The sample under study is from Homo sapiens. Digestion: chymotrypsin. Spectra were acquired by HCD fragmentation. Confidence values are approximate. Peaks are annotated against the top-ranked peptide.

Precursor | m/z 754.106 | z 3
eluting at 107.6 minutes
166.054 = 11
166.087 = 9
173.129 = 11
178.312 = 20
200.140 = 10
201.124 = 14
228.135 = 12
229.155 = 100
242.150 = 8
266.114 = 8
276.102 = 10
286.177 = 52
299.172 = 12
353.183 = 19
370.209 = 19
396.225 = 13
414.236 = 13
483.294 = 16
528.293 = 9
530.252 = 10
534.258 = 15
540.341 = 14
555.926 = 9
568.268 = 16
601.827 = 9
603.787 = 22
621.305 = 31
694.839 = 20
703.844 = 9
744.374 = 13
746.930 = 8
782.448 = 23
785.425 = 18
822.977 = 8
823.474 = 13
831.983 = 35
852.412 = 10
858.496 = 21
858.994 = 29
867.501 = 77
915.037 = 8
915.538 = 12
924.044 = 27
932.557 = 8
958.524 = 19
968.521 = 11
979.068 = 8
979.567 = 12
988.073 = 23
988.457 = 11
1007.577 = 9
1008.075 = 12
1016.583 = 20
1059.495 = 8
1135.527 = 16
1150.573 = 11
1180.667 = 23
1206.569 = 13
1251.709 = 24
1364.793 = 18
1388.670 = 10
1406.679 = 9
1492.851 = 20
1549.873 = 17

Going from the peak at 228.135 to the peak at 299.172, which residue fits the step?
Measured gap 71.037 versus residue mass 71.037: a match to alanine (A).

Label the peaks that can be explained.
{"200.140": "a2", "228.135": "b2", "229.155": "y2", "242.150": "int. IQ", "286.177": "y3", "299.172": "b3", "353.183": "b4-NH3", "370.209": "b4", "396.225": "y4-H2O", "414.236": "y4", "483.294": "b5", "746.930": "b14^2", "782.448": "b15^2", "822.977": "b16-H2O^2", "823.474": "b16-NH3^2", "831.983": "b16^2", "858.496": "b17-H2O^2", "858.994": "b17-NH3^2", "867.501": "b17^2", "915.037": "b18-H2O^2", "915.538": "b18-NH3^2", "924.044": "b18^2", "979.068": "b19-H2O^2", "979.567": "b19-NH3^2", "988.073": "b19^2", "1007.577": "b20-H2O^2", "1008.075": "b20-NH3^2", "1016.583": "b20^2", "1492.851": "b14"}

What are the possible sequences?
QVAALPKGSRIEIEAVAIQGPL
P(correct): 99%